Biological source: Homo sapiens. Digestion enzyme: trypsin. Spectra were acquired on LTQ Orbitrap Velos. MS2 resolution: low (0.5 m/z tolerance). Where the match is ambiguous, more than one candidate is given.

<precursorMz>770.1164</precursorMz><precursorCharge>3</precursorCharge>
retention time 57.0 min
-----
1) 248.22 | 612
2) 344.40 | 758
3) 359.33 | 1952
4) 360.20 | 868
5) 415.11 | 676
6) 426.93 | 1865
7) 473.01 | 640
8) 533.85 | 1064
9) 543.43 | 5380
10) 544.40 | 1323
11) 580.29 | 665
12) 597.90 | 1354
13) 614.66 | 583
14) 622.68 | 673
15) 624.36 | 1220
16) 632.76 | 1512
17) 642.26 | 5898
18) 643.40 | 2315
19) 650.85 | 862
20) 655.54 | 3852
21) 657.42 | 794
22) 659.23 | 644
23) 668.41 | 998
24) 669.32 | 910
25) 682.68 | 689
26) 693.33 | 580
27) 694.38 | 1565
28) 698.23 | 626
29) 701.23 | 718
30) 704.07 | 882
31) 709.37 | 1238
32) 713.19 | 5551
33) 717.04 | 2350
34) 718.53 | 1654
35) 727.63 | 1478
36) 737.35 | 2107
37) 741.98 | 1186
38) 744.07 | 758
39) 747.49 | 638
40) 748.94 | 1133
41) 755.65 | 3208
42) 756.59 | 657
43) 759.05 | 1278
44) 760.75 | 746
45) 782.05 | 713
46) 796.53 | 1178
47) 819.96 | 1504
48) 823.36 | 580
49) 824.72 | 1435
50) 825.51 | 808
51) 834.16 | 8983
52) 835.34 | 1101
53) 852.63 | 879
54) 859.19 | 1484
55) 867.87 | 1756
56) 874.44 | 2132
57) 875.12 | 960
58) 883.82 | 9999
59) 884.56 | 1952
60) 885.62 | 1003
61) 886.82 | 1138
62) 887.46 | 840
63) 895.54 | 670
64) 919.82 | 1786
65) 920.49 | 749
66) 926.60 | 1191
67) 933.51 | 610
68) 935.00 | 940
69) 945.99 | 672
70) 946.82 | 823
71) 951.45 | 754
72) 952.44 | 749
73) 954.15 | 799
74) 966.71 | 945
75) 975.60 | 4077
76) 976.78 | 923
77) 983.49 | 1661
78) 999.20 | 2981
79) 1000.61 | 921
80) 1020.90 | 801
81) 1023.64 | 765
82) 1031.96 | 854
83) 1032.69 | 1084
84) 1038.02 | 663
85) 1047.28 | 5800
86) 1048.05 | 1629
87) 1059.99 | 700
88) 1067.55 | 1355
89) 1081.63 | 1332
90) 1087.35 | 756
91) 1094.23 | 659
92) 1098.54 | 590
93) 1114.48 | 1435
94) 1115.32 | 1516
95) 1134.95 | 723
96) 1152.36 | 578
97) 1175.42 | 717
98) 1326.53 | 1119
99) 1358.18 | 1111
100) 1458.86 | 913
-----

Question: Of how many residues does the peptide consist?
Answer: It contains 21 residues.

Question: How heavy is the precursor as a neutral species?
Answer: It comes to 2307.327 Da, via (m/z − 1.00728) × 3.

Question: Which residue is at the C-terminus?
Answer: Arginine, written R.

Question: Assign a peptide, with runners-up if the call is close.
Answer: {"SKKGKLPIVNEDDELVAIIAR": 0.99}

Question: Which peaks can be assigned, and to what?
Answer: {"b3": 344.40, "y3": 359.33, "b8^2+": 426.93, "y5": 543.43, "y5 isotope": 544.40, "b11^2+": 597.90, "y11^2+": 622.68, "b6-H2O or y6-H2O": 624.36, "y6 or b6": 642.26, "b18^3+": 650.85, "b12^2+": 655.54, "b13-H2O^2+": 704.07, "b13^2+": 713.19, "y7": 755.65, "y7 isotope": 756.59, "y15^2+ or b15^2+": 834.16, "b8": 852.63, "b16-H2O^2+": 874.44, "b16^2+": 883.82, "y8": 884.56, "y8 isotope": 885.62, "b9": 951.45, "b18-H2O^2+": 966.71, "b18^2+": 975.60, "y18^2+": 983.49, "b19^2+": 1031.96, "y19^2+": 1047.28, "b20^2+": 1067.55, "y10": 1114.48}

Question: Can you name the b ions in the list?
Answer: b3, b8, b9, b11, b12, b13, b16, b18, b19 and b20.

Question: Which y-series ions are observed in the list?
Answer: y3, y5, y7, y8, y10, y11, y18 and y19.